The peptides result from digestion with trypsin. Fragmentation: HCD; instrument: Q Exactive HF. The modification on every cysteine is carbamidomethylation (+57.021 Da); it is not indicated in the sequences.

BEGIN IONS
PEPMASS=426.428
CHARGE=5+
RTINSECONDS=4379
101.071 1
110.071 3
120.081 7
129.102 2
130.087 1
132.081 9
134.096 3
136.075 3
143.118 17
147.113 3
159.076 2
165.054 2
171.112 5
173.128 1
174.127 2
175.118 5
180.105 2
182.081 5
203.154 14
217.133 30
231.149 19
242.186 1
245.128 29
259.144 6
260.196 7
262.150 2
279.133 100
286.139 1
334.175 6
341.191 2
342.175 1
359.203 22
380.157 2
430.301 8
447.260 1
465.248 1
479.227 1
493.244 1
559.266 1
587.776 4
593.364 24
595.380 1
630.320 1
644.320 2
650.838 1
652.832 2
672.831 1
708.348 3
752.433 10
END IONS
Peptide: GLDASIEHDIVHGLQALPSR
Confidence in the match: 0.90
Calculated mass: 2127.1073 Da | Order not shown by the fragments: G1-L2, A4-H12, L14-L17
Ion assignments: 359.203 -> y3, 143.118 -> a2, 175.118 -> y1, 171.112 -> b2, 110.071 -> H immonium, 262.150 -> y2, 180.105 -> y3^2+, 644.320 -> b12^2+, 341.191 -> y3-18, 286.139 -> b3, 342.175 -> y3-17, 465.248 -> int(HDIV), 101.071 -> Q immonium, 672.831 -> b13^2+